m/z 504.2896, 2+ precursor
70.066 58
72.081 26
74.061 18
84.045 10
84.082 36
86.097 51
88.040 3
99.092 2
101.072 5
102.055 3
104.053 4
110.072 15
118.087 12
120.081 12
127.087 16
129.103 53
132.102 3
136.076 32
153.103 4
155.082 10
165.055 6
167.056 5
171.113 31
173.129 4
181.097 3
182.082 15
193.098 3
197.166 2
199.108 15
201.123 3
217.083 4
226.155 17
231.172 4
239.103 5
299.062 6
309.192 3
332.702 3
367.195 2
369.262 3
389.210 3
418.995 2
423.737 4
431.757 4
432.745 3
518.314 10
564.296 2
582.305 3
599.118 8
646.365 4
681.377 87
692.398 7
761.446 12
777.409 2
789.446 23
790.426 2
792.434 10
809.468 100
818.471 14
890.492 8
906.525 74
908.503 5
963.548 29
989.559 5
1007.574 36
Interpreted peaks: 118.09 (y1 +V); 231.17 (y2 +I); 518.31 (y4 +RM); 681.38 (y5 +Y); 809.47 (y6 +K); 906.53 (y7 +P); 199.11 (b2 +TP); 646.37 (b5 +KYR); 777.41 (b6 +M); 389.21 (b6²⁺); 890.49 (b7 +I); 181.10 (b2-H2O); 309.19 (b3-H2O); 74.06 (a1); 171.11 (a2); 1007.57 (parent); 226.16 (internal PK); 564.30 (internal YRMI); 789.45 (internal PKYRMI); 70.07 (immonium P); 72.08 (immonium V); 84.08 (immonium K-NH3); 86.10 (immonium L/I); 104.05 (immonium M); 136.08 (immonium Y)
Suggested sequence: TPKYRMIV
Estimated probability: 99%
Mods: none
Formula: C46H78N12O11S
Calculated mass: 1006.5634 Da
Precursor mass error: +1.3 ppm
Cleavages seen: 7 of 7
Source protein: Large ribosomal subunit protein uL18 (RPL5, P46777)
Neutral mass: 1006.565 Da
Order not fixed by the main ion series: none

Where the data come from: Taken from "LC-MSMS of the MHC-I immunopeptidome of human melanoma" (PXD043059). The sample was obtained from Homo sapiens. Conditions of this sample: extract: MHC class I immunoprecipitated peptides. Protease treatment was omitted before the peptides were measured. Analysis was carried out on orbitrap.